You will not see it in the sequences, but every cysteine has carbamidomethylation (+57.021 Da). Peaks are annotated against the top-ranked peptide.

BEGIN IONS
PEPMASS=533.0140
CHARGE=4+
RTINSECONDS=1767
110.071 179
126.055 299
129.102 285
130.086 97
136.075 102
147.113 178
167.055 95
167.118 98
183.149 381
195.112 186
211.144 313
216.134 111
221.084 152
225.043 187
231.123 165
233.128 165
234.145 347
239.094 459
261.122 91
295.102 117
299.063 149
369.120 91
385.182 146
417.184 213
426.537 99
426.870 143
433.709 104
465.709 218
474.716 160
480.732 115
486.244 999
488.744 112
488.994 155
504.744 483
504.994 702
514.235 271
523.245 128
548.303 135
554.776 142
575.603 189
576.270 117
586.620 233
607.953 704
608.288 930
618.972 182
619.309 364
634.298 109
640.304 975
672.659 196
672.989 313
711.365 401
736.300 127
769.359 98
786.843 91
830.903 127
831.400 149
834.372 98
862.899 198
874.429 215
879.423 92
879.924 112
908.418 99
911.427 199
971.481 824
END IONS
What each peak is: 110.071 [Imm-H] | 129.102 [y1-H2O] | 130.086 [y1-NH3] | 136.075 [Imm-Y] | 147.113 [y1] | 167.118 [internal-PP-CO] | 183.149 [a2] | 195.112 [internal-PP] | 211.144 [b2] | 216.134 [y2-H2O] | 233.128 [internal-PY-CO] | 234.145 [y2] | 261.122 [internal-PY] | 486.244 [y8²⁺] | 504.744 [y17⁴⁺] | 504.994 [y17⁴⁺ M+1] | 548.303 [y5] | 554.776 [y9²⁺] | 575.603 [y14³⁺] | 607.953 [y15³⁺] | 608.288 [y15³⁺ M+1] | 619.309 [b11-H2O²⁺] | 640.304 [y16³⁺] | 672.659 [y17³⁺] | 672.989 [y17³⁺ M+1] | 711.365 [y6] | 830.903 [y14-CH4SO²⁺] | 831.400 [y14-CH4SO²⁺ M+1] | 862.899 [y14²⁺] | 874.429 [y7] | 879.423 [y15-CH4SO²⁺] | 879.924 [y15-CH4SO²⁺ M+1] | 911.427 [y15²⁺] | 971.481 [y8]
Proposed peptides:
#1 IPPPPM[+15.9949]DEKHPYYNSISK [0.99]
Formula: C97H145N23O29S; Mass error: -1.4 ppm; Matched intensity: 70%; Bond coverage: 11 of 17; Organism: Homo sapiens; Precursor neutral mass: 2128.027 Da

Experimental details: Sample from Homo sapiens. MS2 fragmentation method: HCD.